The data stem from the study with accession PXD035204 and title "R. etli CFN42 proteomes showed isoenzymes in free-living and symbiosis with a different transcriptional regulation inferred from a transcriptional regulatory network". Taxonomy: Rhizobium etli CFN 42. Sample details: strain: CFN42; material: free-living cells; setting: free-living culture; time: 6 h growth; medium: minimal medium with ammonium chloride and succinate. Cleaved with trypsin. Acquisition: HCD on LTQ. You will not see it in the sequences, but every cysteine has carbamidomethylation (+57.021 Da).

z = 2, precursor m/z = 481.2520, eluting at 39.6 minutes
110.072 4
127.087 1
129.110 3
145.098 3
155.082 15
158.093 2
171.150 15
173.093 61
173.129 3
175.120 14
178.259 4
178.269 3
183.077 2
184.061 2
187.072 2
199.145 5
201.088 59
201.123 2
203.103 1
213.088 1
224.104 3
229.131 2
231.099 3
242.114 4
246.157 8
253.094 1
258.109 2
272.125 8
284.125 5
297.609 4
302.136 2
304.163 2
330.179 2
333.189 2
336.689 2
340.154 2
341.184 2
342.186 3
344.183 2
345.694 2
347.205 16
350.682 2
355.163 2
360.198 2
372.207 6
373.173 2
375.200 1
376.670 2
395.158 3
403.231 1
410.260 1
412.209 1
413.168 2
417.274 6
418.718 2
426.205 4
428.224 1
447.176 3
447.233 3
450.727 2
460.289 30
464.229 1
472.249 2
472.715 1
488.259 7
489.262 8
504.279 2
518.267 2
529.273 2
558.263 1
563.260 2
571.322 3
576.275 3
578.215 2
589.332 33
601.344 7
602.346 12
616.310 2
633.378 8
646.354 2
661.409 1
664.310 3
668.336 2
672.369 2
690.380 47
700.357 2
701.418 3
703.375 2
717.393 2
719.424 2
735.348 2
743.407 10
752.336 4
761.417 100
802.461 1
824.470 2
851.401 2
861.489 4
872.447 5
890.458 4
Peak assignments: y1 (175.12) | y2 (246.16) | y3 (347.21) | y4 (460.29) | y5 (589.33) | y6 (690.38) | y6 2+ (345.69) | y7 (761.42) | y8 (890.46) | b2 (201.09) | b3 (272.13) | b4 (373.17) | y1-NH3 (158.09) | y2-NH3 (229.13) | y3-NH3 (330.18) | y5-H2O (571.32) | y6-H2O (672.37) | y6-H2O 2+ (336.69) | y7-H2O (743.41) | y7-H2O 2+ (372.21) | y8-H2O (872.45) | b2-H2O (183.08) | b4-H2O (355.16) | a2 (173.09) | parent-H2O 2+ (472.25) | TE-CO internal (203.10) | TE-H2O internal (213.09) | TE internal (231.10) | EAT-H2O internal (284.13) | EAT internal (302.14) | TEL internal (344.18)
Best candidate: AEATELTAR
Reliability: almost certain, 99%
Modified residues: none
Molecular formula: C39H68N12O16
Explained intensity: 67%
Bond coverage: 8 of 8
Source protein: Glutathione synthetase (gshB, Q2KDE2)
Location: 243-251
Organism: Rhizobium etli
Precursor neutral mass: 960.489 Da